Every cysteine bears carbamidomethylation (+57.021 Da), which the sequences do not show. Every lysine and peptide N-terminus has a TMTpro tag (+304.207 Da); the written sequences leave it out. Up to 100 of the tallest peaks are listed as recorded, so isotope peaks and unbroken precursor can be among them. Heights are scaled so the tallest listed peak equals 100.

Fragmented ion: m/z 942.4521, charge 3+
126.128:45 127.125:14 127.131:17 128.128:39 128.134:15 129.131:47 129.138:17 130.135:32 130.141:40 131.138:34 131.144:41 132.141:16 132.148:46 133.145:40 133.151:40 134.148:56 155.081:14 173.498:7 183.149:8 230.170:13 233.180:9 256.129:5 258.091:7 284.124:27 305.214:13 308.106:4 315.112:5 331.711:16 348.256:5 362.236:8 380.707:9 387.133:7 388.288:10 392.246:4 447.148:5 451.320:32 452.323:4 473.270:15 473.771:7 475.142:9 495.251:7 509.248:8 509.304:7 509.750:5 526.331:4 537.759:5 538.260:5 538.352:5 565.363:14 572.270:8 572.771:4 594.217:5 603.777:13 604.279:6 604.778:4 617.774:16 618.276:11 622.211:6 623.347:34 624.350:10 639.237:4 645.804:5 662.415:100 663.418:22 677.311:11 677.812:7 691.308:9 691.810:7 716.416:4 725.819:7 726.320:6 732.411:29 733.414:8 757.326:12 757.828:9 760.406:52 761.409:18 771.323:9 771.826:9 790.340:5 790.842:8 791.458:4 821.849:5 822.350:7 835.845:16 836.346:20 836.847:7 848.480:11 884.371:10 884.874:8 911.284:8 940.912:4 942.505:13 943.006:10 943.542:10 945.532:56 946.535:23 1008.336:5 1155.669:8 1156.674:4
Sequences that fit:
1. GFNHPCGCFCEPLPGEPNK (very strong)
Bond coverage: 17 of 18
Measured neutral mass: 2824.334 Da
Marked peaks: y1 = 451.320; y2 = 565.363; y3 = 662.415; y3(2+) = 331.711; y4 = 791.458; y5 = 848.480; y6 = 945.532; y6(2+) = 473.270; y8 = 1155.669; b1 = 362.236; b2 = 509.304; b3 = 623.347; b4 = 760.406; b4(2+) = 380.707; b6(2+) = 509.248; b7(2+) = 537.759; b8(2+) = 617.774; b9(2+) = 691.308; b10(2+) = 771.323; b11(2+) = 835.845; b12(2+) = 884.371; a4 = 732.411; internal PG = 155.081; internal PC = 258.091; internal PGE = 284.124; internal CF = 308.106; internal PCG = 315.112; internal CEP = 387.133; internal PCGC = 475.142; internal PCGCF = 622.211; intact tag = 305.214; tag reporter = 126.128; tag reporter = 127.125; tag reporter = 127.131; tag reporter = 128.128; tag reporter = 128.134; tag reporter = 129.131; tag reporter = 129.138; tag reporter = 130.135; tag reporter = 130.141; tag reporter = 131.138; tag reporter = 131.144; tag reporter = 132.141; tag reporter = 132.148; tag reporter = 133.145; tag reporter = 133.151; tag reporter = 134.148; y1 13C = 452.323; y6(2+) 13C = 473.771; b6(2+) 13C = 509.750; b7(2+) 13C = 538.260; b8(2+) 13C = 618.276; b3 13C = 624.350; y3 13C = 663.418; b9(2+) 13C = 691.810; a4 13C = 733.414; b4 13C = 761.409; b10(2+) 13C = 771.826; b11(2+) 13C = 836.346; b11(2+) 13C2 = 836.847; b12(2+) 13C = 884.874; y6 13C = 946.535; y8 13C = 1156.674

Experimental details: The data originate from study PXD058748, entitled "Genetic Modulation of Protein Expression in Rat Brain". The origin of the sample is Rattus norvegicus. Sample details: material: whole brain. Proteins were proteolysed with trypsin. Mass spectrometer: Orbitrap Fusion. Fragmentation method: HCD.